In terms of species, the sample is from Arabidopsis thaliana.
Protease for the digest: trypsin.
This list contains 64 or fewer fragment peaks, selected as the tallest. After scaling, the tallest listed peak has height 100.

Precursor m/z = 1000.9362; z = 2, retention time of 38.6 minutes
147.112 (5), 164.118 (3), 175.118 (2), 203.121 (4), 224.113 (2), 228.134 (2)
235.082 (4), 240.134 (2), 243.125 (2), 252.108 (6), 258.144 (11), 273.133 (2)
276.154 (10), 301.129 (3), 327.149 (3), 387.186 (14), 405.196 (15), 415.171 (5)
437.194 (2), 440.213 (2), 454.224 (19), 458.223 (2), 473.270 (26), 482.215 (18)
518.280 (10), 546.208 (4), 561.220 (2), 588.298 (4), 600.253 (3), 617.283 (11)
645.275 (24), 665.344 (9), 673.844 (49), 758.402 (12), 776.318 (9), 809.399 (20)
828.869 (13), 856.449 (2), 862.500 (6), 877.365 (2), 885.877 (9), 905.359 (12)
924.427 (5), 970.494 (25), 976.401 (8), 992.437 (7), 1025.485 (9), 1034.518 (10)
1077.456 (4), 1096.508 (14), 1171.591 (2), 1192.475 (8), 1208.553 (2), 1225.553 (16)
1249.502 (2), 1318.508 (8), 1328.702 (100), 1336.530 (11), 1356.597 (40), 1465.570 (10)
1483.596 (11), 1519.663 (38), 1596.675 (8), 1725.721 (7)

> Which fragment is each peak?
147.112 (y1 +K) | 276.154 (y2 +E) | 405.196 (y3 +E) | 518.280 (y4 +I) | 665.344 (y5 +F) | 809.399 (y7 +GS) | 924.427 (y8 +D) | 1025.485 (y9 +T) | 1096.508 (y10 +A) | 1225.553 (y11 +E) | 1356.597 (y12 +M) | 1519.663 (y13 +Y) | 828.869 (y14 2+ +H) | 885.877 (y15 2+ +N) | 482.215 (b4) | 645.275 (b5 +Y) | 776.318 (b6 +M) | 905.359 (b7 +E) | 976.401 (b8 +A) | 1077.456 (b9 +T) | 1192.475 (b10 +D) | 1249.502 (b11 +G) | 1336.530 (b12 +S) | 1483.596 (b13 +F) | 1596.675 (b14 +I) | 1725.721 (b15 +E) | 258.144 (y2-H2O) | 387.186 (y3-H2O) | 877.365 (y15-NH3 2+) | 327.149 (b3-H2O) | 1318.508 (b12-H2O) | 1465.570 (b13-H2O) | 203.121 (a2) | 454.224 (a4) | 617.283 (a5) | 992.437 (prec-NH3 2+) | 224.113 (int NH-CO) | 252.108 (int NH) | 273.133 (int HY-CO) | 301.129 (int HY) | 415.171 (int NHY) | 546.208 (int MNHY)

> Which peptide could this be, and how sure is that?
VMNHYMEATDGSFIEEK, almost certain

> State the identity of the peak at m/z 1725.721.
That's b15 at m/z 1725.721, in other words the first 15 residues (VMNHYMEATDGSFIE), charge 1+.

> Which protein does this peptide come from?
Probable alpha,alpha-trehalose-phosphate synthase [UDP-forming] 11 (TPS11, Q9ZV48), residues 680 to 696 (shared; other genes: 3).